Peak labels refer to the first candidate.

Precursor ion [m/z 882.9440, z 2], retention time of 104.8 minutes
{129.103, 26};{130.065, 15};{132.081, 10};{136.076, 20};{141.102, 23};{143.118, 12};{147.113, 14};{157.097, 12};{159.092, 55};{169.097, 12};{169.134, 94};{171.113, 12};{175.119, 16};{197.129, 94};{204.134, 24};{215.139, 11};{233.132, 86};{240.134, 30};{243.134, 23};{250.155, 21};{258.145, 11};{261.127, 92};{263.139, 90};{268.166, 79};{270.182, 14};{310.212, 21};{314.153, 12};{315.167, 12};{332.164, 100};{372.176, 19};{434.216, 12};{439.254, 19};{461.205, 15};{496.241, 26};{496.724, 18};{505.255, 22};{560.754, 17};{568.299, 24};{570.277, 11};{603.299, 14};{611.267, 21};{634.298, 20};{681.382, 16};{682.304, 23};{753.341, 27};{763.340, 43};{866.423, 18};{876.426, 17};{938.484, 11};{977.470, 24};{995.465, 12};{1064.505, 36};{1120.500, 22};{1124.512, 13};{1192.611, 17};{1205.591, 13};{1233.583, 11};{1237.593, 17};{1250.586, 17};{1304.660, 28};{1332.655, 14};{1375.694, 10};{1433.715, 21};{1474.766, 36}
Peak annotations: {"y1 +K": 147.113, "y2 +G": 204.134, "y4 +YE": 496.241, "y5 +D": 611.267, "y6 +A": 682.304, "y7 +A": 753.341, "y8 +L": 866.423, "y9 +E": 995.465, "y10 +E": 1124.512, "y11 +L": 1237.593, "y13 +PV": 1433.715, "b2 +M[+15.9949]I": 261.127, "b3 +A": 332.164, "y1-H2O": 129.103, "y3-H2O": 315.167, "b2-CH4SO": 197.129, "b3-CH4SO": 268.166, "b3-H2O": 314.153, "a2": 233.132, "int(PVL)": 310.212, "int(LEE)": 372.176, "int(PVLE)": 439.254, "int(PVLEE)": 568.299, "int(PVLEEL)": 681.382, "immonium Y": 136.076}
Ranked matches:
* M[+15.9949]IAPVLEELAADYEGK, probability 99%
Share of listed intensity explained: 48%
Precursor neutral mass: 1763.873 Da

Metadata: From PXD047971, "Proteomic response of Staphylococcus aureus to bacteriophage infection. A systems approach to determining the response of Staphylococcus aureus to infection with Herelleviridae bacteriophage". The biological material was derived from Staphylococcus aureus. Experimental condition: strain: SA191REV (sequence type 239); material: cells; medium: LB. The protein sample was treated with trypsin for digestion. Measurements were performed with Q Exactive HF as the instrument.